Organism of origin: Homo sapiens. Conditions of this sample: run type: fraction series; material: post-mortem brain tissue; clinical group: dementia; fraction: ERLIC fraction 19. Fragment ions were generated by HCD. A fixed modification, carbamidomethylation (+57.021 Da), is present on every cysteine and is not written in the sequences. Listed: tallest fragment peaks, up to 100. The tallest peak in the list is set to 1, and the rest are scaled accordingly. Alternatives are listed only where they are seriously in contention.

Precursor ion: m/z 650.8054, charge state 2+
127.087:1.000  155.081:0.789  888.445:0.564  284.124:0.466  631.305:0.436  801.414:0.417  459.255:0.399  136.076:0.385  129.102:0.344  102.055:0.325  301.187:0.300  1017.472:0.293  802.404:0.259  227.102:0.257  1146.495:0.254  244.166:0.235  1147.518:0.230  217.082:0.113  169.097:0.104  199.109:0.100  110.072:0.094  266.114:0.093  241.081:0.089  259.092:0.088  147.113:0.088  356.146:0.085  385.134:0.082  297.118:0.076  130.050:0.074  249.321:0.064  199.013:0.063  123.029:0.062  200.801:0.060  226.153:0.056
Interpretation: GPEESGLGDGTGPK, 99%
PTMs: none; Elemental formula: C53H85N15O23; Theoretical neutral mass: 1299.5943 Da; Precursor mass error: +1.5 ppm; Matched intensity: 75%; Bond coverage: 9 of 13; From protein: Unconventional myosin-XVIIIa (MYO18A, Q92614); Protein positions: 732-745; Taxon: Homo sapiens; Precursor neutral mass: 1299.596 Da; Residues the ladder does not order: G1-P2, G6-L7, G8-D9, G10-T11
Marked peaks:
| m/z | ion |
|---|---|
| 102.055 | Imm-E |
| 127.087 | a2 |
| 129.102 | y1-H2O |
| 147.113 | y1 |
| 155.081 | b2 |
| 199.109 | internal-PE-CO |
| 217.082 | internal-ES |
| 226.153 | y2-H2O |
| 227.102 | internal-PE |
| 241.081 | internal-EE-H2O |
| 244.166 | y2 |
| 259.092 | internal-EE |
| 266.114 | b3-H2O |
| 284.124 | b3 |
| 301.187 | y3 |
| 356.146 | internal-PEE |
| 459.255 | y5 |
| 631.305 | y7 |
| 801.414 | y9 |
| 888.445 | y10 |